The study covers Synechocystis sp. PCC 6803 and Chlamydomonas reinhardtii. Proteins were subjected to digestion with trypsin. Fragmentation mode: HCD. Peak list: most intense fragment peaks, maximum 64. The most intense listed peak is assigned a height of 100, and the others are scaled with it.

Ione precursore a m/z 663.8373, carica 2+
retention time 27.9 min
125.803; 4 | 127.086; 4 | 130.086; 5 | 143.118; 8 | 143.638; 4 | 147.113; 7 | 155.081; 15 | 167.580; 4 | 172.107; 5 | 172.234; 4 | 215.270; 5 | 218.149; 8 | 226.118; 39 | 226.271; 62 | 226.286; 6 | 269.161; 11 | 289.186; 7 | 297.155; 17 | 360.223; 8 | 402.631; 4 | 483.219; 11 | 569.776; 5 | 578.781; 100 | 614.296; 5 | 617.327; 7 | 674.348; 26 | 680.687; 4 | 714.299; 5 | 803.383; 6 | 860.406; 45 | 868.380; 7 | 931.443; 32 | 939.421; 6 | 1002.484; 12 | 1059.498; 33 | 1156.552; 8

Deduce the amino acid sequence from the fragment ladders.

The precursor ion at m/z 663.8373 carries charge 2+, so its neutral mass is 1325.660 Da.

y ions: C-terminus first, starting mass water plus a proton (19.018):
y1 147.113: +128.095 = K
y2 218.149: +71.036 = A
y3 289.186: +71.037 = A
y4 360.223: +71.037 = A
y? 617.327: +257.104 = possibly A + W, or E + Q
y? 674.348: +57.021 = G
y? 803.383: +129.035 = E
y? 860.406: +57.023 = G
y? 931.443: +71.037 = A
y? 1002.484: +71.041 = A
y? 1059.498: +57.014 = G
y? 1156.552: +97.054 = P
Delta (MH+ - last y): 170.12 = possibly A + V, or G + L/I

Partial sequence: <gap 170.12>PGAAGEG<gap 257.104>AAAK.

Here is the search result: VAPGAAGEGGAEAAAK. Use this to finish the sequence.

170.12 = VA (calculated 170.106)
257.104 = GAE (calculated 257.101)
Total: 1325.658 Da calculated, 1325.660 Da from the precursor.

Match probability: 99%
Fragment ions: 127.086: PG-CO internal, 130.086: y1-NH3+, 143.118: a2+, 147.113: y1+, 155.081: PG internal, 218.149: y2+, 226.118: APG internal, 289.186: y3+, 297.155: APGA internal, 360.223: y4+, 483.219: PGAAGE internal, 569.776: y14-H2O++, 578.781: y14++, 614.296: y15++, 617.327: y7+, 674.348: y8+, 803.383: y9+, 860.406: y10+, 931.443: y11+, 1002.484: y12+, 1059.498: y13+, 1156.552: y14+